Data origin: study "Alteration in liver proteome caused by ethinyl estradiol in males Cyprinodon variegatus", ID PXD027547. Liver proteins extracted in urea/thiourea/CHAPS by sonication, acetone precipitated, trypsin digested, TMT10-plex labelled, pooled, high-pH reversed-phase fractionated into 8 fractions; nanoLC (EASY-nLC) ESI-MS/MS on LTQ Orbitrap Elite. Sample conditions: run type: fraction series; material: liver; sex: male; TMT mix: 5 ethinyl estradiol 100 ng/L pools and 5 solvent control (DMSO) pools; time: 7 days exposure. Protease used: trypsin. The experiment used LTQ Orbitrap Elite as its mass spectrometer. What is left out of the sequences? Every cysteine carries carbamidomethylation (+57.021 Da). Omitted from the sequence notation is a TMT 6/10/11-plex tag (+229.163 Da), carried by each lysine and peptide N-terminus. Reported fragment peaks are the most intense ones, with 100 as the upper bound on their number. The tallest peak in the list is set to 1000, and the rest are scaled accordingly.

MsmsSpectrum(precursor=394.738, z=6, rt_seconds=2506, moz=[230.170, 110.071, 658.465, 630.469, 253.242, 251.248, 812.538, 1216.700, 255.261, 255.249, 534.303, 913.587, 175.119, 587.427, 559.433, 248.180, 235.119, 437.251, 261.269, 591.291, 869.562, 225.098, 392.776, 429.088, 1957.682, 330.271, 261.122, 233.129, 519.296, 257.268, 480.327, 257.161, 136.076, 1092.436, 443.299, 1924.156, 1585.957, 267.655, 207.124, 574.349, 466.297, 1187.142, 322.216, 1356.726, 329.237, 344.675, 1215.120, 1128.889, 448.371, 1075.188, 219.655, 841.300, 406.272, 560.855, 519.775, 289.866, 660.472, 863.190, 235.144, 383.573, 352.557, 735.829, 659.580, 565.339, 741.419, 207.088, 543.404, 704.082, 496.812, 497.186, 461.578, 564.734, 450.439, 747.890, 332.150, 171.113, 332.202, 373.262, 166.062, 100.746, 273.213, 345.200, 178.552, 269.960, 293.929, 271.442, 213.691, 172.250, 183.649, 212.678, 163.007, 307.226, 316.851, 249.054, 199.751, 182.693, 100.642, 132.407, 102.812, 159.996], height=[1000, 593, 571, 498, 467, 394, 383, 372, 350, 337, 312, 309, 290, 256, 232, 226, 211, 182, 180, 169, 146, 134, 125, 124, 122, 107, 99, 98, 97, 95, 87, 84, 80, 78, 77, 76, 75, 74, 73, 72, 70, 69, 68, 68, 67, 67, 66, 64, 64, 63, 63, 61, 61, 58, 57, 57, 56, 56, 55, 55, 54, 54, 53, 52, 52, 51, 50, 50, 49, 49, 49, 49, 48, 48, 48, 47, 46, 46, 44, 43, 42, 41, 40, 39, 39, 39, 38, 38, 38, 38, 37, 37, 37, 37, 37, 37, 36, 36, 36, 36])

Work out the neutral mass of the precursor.
2362.384 Da, the result of (m/z minus 1.00728) times 6.

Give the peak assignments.
175.119: y1 +R, 437.251: y3 +YV, 534.303: y4 +P, 267.655: y4(2+), 496.812: y6(2+) +TK, 565.339: y7(2+) +H, 1216.700: y8 +S, 587.427: b1 +K, 658.465: b2 +A, 812.538: b4 +PG, 913.587: b5 +T, 574.349: b7(2+) +PH, 257.161: y2-17, 559.433: a1, 630.469: a2, 110.071: imm H, 136.076: imm Y, 230.170: tag ion

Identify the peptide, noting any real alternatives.
KAPGTPHSHTKPYVR (high, 99%)

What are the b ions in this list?
b1, b2, b4, b5 and b7.

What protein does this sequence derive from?
Ribosomal protein L18 (A0A3Q2CMU1), residues 155 to 169 (not unique: other genes encoding it, 1).